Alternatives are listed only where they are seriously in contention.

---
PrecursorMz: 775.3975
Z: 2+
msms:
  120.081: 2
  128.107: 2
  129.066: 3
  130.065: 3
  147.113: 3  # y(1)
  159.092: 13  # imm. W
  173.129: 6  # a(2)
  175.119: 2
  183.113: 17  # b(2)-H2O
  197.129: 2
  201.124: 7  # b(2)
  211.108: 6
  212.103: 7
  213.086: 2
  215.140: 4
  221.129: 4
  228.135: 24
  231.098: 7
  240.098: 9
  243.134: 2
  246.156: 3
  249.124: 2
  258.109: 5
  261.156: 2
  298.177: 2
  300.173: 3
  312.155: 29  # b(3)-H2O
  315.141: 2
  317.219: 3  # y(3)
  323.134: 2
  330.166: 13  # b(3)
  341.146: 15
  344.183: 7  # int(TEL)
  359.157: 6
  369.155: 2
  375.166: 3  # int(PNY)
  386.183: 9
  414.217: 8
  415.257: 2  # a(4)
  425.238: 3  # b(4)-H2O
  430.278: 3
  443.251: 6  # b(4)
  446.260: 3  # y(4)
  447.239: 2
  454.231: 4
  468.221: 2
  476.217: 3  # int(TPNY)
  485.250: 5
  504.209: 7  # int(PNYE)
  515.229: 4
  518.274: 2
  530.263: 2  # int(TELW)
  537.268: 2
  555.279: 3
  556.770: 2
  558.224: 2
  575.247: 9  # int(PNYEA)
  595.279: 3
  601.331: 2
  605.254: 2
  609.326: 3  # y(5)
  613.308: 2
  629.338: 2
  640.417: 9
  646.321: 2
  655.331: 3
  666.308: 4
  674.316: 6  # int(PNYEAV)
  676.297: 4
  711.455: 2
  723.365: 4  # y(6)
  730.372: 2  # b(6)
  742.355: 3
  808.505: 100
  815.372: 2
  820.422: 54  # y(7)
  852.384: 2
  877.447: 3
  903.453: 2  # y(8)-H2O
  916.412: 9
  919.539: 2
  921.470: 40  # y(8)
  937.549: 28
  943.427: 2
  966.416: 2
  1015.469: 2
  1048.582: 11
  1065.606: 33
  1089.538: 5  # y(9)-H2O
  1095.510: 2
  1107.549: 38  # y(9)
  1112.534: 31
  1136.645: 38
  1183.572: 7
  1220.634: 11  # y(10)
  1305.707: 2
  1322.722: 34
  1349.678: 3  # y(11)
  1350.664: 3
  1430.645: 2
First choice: VTELWTPNYEAVK, probability 0.99
Elemental formula: C72H108N16O22 | Mass error: -1.3 ppm | Matched intensity: 37% | Bond coverage: 10 of 12 | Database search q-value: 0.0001

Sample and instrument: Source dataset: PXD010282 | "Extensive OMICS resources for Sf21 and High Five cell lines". Species listed for the study: Spodoptera frugiperda and Trichoplusia ni. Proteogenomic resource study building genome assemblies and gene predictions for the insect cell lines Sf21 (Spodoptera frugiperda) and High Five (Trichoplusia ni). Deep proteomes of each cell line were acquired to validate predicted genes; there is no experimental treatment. The sample: strain: High Five; material: cells; extract: tryptic peptides, high pH reversed-phase prefractionated; method: MaxQuant Andromeda peak list, HCD FTMS. The protein sample was treated with trypsin for digestion. The peak lists were processed by MaxQuant, which moves fragments of known charge to their 1+ m/z.